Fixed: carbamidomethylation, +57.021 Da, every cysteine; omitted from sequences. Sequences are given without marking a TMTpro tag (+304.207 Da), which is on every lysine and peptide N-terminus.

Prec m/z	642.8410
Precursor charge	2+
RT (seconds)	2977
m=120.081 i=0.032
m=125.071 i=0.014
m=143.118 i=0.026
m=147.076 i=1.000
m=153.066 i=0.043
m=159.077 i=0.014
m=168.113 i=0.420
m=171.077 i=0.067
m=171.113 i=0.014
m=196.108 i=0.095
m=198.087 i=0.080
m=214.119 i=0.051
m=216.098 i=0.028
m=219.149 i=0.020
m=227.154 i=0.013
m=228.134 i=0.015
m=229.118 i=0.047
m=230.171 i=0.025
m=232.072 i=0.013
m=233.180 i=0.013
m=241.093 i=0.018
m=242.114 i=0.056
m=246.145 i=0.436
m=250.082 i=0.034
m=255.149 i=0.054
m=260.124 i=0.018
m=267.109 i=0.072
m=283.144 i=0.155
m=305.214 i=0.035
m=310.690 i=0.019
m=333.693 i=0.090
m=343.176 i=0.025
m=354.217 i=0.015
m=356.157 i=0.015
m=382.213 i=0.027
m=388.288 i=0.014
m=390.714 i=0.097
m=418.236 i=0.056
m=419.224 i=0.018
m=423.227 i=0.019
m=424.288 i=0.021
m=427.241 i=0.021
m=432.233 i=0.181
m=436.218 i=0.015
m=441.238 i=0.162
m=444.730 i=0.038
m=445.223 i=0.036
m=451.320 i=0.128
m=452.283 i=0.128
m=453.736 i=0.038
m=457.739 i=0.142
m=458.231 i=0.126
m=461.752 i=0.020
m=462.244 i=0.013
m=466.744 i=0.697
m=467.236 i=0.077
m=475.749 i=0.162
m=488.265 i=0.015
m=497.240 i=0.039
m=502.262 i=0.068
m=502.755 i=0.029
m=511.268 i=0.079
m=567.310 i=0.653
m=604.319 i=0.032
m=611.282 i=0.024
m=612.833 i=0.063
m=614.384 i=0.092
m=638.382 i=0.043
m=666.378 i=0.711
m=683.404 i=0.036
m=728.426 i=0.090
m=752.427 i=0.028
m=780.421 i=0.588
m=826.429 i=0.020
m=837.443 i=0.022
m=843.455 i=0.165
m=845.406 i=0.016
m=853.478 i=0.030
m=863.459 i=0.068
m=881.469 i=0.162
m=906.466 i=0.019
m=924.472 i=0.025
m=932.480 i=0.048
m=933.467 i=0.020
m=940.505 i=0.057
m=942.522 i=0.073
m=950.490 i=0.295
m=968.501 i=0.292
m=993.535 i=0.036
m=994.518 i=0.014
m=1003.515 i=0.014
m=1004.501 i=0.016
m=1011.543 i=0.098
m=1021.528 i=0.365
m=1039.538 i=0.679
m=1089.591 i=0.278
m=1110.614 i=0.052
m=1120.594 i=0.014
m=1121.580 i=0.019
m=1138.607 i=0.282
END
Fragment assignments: 120.08 Imm-F | 143.12 AV-CO internal | 147.08 y1 | 159.08 SA internal | 171.11 AV internal | 198.09 NT-H2O internal | 214.12 VN internal | 216.10 NT internal | 228.13 y2-H2O | 229.12 y2-NH3 | 242.11 TSA-H2O internal | 246.15 y2 | 260.12 TSA internal | 305.21 intact tag | 424.29 a1 | 452.28 b1 | 567.31 b2 | 638.38 a3 | 666.38 b3 | 752.43 a4 | 780.42 b4 | 853.48 a5 | 863.46 b5-H2O | 881.47 b5 | 940.51 a6 | 950.49 b6-H2O | 968.50 b6 | 1011.54 a7 | 1021.53 b7-H2O | 1039.54 b7 | 1110.61 a8 | 1120.59 b8-H2O | 1121.58 b8-NH3 | 1138.61 b8
Top hit: FDVNTSAVQ - confident, 99%
Modified residues: only the fixed ones; Chemical formula: C50[13C]7H90N12[15N]2O19; Monoisotopic mass: 1283.6682 Da; Bond coverage: 8 of 8; Cleavage: one end was not made by the enzyme; Order not shown by the fragments: none

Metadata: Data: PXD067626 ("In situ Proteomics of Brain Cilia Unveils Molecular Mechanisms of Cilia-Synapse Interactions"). Sample origin: Mus musculus. The sample: extract: streptavidin-enriched biotinylated proteins; fraction: fraction 5. Protein digestion was performed with trypsin. Precursor fragmentation: HCD.